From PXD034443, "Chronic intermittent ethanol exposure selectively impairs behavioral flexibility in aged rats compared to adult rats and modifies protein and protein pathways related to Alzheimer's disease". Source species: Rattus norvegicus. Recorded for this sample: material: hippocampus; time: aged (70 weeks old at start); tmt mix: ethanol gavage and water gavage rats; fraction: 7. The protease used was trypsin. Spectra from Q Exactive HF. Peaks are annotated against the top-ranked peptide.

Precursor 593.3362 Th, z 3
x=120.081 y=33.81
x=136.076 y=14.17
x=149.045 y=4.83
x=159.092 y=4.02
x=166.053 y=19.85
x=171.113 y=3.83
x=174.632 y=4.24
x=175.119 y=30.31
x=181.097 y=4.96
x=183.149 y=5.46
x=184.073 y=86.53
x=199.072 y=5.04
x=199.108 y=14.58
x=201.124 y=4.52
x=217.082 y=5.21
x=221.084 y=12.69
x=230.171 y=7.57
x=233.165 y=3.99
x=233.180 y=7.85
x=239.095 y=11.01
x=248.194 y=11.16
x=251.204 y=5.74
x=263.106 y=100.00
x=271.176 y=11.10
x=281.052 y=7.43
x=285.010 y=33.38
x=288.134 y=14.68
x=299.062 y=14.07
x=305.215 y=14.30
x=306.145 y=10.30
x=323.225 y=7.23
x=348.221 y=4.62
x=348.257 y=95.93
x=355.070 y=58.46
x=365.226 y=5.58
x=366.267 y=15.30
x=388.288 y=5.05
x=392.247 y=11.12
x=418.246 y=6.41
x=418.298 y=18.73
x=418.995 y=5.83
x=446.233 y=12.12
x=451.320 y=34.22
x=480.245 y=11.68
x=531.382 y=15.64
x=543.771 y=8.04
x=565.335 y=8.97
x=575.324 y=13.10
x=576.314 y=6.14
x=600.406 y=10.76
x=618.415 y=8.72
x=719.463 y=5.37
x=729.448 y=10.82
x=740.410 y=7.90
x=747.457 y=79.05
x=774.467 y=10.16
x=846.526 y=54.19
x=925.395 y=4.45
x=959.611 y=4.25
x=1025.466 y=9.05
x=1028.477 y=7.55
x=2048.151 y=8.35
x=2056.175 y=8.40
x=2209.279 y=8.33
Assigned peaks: [(166.053, "y1"), (263.106, "y2"), (418.298, "b1"), (531.382, "b2"), (618.415, "b3"), (747.457, "b4"), (846.526, "b5"), (959.611, "b6"), (199.108, "y2-CH4SO"), (600.406, "b3-H2O"), (729.448, "b4-H2O"), (719.463, "a4"), (305.215, "whole tag")]
Suggested sequence: [TMTpro]-LISEVIGESLGIPM[Oxidation]
Match confidence: confident
Could also be: none close
Matched intensity: 33%
Source protein: Glycerol-3-phosphate dehydrogenase [NAD(+)], cytoplasmic (Gpd1, O35077)
Residues: 131-144
Protein's organism: Rattus norvegicus
Neutral mass: 1776.987 Da
Termini: one end was not made by the enzyme
Residues whose order the peaks leave open: G7-I12